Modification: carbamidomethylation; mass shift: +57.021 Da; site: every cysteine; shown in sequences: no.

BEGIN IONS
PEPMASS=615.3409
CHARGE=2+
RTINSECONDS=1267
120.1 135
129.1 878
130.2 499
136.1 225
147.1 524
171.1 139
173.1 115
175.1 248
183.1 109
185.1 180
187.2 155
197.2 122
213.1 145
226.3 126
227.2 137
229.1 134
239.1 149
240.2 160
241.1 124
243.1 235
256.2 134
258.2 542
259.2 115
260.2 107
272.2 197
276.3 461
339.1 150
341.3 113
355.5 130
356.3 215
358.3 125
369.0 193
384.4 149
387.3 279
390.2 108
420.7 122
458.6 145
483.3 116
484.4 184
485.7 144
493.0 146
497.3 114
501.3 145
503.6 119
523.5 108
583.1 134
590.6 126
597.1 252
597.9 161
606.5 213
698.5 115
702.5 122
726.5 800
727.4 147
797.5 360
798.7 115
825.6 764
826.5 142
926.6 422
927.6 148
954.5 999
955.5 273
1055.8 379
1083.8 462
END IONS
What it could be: {"VRVEEIVEEK": "firm, 99%"}
Modified residues: none | Chemical formula: C53H92N14O19 | Monoisotopic mass: 1228.6663 Da | Intensity explained: 38% | Source protein: ATP-dependent protease ATPase subunit HslU (hslU, P57116) | Location: 121-130 | Order not shown by the fragments: V1-R2, V3-E4, E5-I6
Assignments: 147.1 is y1; 276.3 is y2; 256.2 is b2; 484.4 is b4; 726.5 is b6; 825.6 is b7; 954.5 is b8; 1083.8 is b9; 387.3 is y3-18; 239.1 is b2-17; 698.5 is a6; 606.5 is parent-18^2; 727.4 is b6 13C; 826.5 is b7 13C; 955.5 is b8 13C

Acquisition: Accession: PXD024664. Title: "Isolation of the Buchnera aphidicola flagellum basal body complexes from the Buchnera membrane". Sampled organism(s): Buchnera aphidicola str. APS (Acyrthosiphon pisum). Sample conditions: strain: APS (symbiont of Acyrthosiphon pisum); material: Buchnera cells isolated from pea aphids; host: Acyrthosiphon pisum line LSR1, 4th instar. Proteolysis was carried out with trypsin. The experiment used Orbitrap Fusion as its mass spectrometer. MS2 resolution: low (0.5 m/z tolerance).